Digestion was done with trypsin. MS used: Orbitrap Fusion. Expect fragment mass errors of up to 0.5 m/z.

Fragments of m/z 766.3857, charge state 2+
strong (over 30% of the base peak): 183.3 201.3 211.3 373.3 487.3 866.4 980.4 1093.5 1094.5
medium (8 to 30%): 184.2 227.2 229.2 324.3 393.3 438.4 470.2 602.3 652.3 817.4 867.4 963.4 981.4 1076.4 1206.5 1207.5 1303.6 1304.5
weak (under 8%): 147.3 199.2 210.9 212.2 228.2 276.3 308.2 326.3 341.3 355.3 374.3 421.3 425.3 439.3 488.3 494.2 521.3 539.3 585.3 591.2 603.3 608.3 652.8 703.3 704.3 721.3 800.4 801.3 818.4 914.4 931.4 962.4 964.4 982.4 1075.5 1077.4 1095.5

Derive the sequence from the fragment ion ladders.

The precursor appears at m/z 766.3857 with charge 2+; its neutral mass is 1530.757 Da.

y series read C-terminus first; origin at water plus a proton (19.018):
y1 147.3: +128.3 = K/Q
y2 276.3: +129.0 = E
y3 373.3: +97.0 = P
y4 487.3: +114.0 = N
y5 602.3: +115.0 = D
y7 866.4: +264.1 = a gap that may be T + Y (this step gives no order)
y8 980.4: +114.0 = N
y9 1093.5: +113.1 = L/I
y10 1206.5: +113.0 = L/I
y11 1303.6: +97.1 = P
From the last y ion to the intact peptide (MH+): 228.2 = a gap that may be D + L/I, or E + V, or M + P, or N + N (this step gives no order)

b-ion series, N-terminus onward, starting at 1.007 (a proton):
b2 229.2: +228.2 = a gap that may be D + L/I, or E + V, or M + P, or N + N (this step gives no order)
b3 326.3: +97.1 = P

From these steps alone: <gap 228.2>PLLN<gap 264.1>DNPE(K/Q). Each L may be isoleucine.

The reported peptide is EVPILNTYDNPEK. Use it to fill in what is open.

EV accounts for the 228.2 gap (calc. 228.111).
TY accounts for the 264.1 gap (calc. 264.111).
Peptide mass: 1530.757 Da (calculated).

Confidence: 99%
Peak labels: y1 147.3, y2 276.3, y3 373.3, y4 487.3, y5 602.3, y7 866.4, y8 980.4, y9 1093.5, y10 1206.5, y11 1303.6, y11(2+) 652.3, b2 229.2, b3 326.3, y3-H2O 355.3, y4-NH3 470.2, y5-NH3 585.3, y8-H2O 962.4, y8-NH3 963.4, y9-H2O 1075.5, y9-NH3 1076.4, b2-H2O 211.3, b3-H2O 308.2, b4-H2O 421.3, a2 201.3, y3 iso1 374.3, y4 iso1 488.3, y5 iso1 603.3, y7 iso1 867.4, y8-NH3 iso1 964.4, y8 iso1 981.4, y9-NH3 iso1 1077.4, y9 iso1 1094.5, y10 iso1 1207.5, y11 iso1 1304.5